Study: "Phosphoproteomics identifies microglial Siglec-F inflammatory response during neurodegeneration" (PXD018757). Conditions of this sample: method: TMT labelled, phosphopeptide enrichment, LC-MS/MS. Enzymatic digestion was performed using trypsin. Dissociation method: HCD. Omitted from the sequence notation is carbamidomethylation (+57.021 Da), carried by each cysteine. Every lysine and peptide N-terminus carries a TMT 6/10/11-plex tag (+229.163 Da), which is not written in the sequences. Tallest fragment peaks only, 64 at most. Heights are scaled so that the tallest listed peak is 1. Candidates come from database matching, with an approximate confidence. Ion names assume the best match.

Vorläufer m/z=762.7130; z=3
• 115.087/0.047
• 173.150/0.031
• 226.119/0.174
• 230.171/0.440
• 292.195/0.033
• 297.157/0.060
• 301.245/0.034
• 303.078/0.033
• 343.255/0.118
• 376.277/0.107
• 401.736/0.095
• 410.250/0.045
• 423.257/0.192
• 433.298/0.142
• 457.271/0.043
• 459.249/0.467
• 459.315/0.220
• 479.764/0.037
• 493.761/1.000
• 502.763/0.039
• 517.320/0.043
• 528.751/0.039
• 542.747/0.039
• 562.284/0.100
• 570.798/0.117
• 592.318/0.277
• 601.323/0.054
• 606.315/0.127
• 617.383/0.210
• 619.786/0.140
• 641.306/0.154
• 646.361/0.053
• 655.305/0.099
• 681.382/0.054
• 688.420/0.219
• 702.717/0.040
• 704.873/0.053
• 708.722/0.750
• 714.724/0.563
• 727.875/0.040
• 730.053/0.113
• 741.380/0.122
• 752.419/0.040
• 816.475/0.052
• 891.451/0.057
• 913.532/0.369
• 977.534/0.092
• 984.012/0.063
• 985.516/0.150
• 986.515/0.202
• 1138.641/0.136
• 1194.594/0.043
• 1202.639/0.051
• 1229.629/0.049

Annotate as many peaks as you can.
376.277 y1 +K | 681.382 y4 +GTM[Oxidation] | 752.419 y5 +A | 977.534 y7 +PQ | 1202.639 y10 +PGA | 343.255 b1 +L | 517.320 b3 +SS | 646.361 b4 +E | 401.736 b5^2 +R | 459.249 b6^2 +D | 542.747 b7^2 +S[Phospho] | 619.786 b9^2 +PG | 655.305 b10^2 +A | 459.315 y2-64 | 617.383 y4-64 | 688.420 y5-64 | 816.475 y6-64 | 913.532 y7-64 | 1138.641 y10-64 | 986.515 b7-98 | 493.761 b7-98^2 | 570.798 b9-98^2 | 606.315 b10-98^2 | 730.053 p-98^3 | 741.380 p-64^3 | 226.119 int. PGA | 297.157 int. APQ | 230.171 cleaved tag

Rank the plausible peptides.
1. LSSERDS[Phospho]PGAPQAGTM[Oxidation]K [0.99]

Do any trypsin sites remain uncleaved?
missed=1; after R5.